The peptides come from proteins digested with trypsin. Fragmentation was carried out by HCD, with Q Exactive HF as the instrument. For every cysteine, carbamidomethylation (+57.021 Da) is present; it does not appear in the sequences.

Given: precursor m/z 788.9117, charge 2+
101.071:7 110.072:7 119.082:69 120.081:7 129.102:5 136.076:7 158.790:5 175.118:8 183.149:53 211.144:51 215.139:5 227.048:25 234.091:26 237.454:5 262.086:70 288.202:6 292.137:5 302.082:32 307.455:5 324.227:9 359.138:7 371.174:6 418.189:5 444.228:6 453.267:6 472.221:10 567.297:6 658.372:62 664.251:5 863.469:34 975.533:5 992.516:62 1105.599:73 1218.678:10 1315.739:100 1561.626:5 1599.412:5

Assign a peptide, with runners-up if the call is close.
TCPIIENSNFLLR, 0.99

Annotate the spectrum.
120.081 [Imm-F], 175.118 [y1], 183.149 [internal PI-CO], 211.144 [internal PI], 234.091 [a2], 262.086 [b2], 288.202 [y2], 324.227 [internal PII], 359.138 [b3], 371.174 [internal CPI], 444.228 [a4], 453.267 [internal PIIE], 472.221 [b4], 567.297 [b5-H2O], 658.372 [y11++], 863.469 [y7], 992.516 [y8], 1105.599 [y9], 1218.678 [y10], 1315.739 [y11]

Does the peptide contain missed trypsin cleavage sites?
None were missed.

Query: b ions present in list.
b2, b3 and b4.

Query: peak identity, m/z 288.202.
Peak at m/z 288.202, assigned y2: the last 2 residues (LR), charge 1+.